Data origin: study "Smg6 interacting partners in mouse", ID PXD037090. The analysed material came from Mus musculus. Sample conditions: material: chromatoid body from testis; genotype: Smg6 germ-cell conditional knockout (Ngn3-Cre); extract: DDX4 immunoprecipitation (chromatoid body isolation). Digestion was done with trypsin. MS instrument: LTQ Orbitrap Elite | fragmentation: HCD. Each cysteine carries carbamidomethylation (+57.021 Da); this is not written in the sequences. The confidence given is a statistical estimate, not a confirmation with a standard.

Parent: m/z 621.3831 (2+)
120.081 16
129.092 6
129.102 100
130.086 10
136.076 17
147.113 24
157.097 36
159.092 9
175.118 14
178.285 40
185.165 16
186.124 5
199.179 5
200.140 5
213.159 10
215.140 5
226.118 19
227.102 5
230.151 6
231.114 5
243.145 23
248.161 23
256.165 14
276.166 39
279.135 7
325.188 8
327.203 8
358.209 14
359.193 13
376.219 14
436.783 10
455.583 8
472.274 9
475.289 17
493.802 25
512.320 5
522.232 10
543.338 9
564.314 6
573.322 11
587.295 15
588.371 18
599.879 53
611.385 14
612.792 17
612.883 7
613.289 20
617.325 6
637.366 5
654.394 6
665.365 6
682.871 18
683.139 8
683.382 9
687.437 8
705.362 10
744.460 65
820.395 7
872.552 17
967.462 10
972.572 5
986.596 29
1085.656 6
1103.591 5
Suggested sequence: [Carbamyl]-LVNKGVLVQTK, 90%
Modifications: carbamylation on the N-terminus | Calculated mass: 1240.7503 Da | Error: +1.1 ppm | Matched intensity: 53% | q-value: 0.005
Peak assignments: 129.10 a1+, 130.09 y1-NH3+, 147.11 y1+, 157.10 b1+, 185.17 int(VL-CO), 186.12 int(KG), 213.16 int(VL), 230.15 y2-H2O+, 243.15 int(NK), 248.16 y2+, 256.17 b2+, 358.21 y3-H2O+, 359.19 y3-NH3+, 376.22 y3+, 436.78 y8++, 475.29 y4+, 493.80 y9++, 543.34 y10++, 588.37 y5+, 637.37 b6-NH3+, 654.39 b6+, 687.44 y6+, 744.46 y7+, 872.55 y8+, 986.60 y9+, 1085.66 y10+